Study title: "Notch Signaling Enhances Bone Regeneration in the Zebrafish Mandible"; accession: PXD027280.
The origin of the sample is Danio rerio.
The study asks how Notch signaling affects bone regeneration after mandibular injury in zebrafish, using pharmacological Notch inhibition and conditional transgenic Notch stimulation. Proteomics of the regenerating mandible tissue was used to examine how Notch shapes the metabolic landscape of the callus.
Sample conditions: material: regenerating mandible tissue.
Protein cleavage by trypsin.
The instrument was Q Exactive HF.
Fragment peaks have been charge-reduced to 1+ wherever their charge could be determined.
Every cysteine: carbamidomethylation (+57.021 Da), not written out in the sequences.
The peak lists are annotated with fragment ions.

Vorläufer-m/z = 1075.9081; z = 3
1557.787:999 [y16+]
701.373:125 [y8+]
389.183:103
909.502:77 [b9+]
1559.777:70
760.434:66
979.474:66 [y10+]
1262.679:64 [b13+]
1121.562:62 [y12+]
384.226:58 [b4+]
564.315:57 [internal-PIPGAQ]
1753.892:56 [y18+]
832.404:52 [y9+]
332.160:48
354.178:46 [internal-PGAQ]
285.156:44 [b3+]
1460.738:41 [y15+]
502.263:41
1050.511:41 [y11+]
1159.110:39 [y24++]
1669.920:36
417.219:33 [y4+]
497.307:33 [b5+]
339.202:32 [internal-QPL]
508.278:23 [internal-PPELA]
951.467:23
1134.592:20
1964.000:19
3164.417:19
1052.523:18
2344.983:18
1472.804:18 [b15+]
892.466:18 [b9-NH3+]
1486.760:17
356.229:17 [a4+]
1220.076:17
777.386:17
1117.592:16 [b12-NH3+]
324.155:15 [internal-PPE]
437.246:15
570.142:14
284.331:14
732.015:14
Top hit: GNLVISDPIPGAQPLPVPPELAAFMGGGLGQGR
How sure: fairly high, 90%
Mods: none | Calculated monoisotopic mass: 3224.7016 Da | Mass error: +0.3 ppm | Explained intensity: 78% | Bonds covered: 14 of 32 | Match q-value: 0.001 | Protein: BAR/IMD domain-containing adapter protein 2 (baiap2a, A0A8M2BAV5)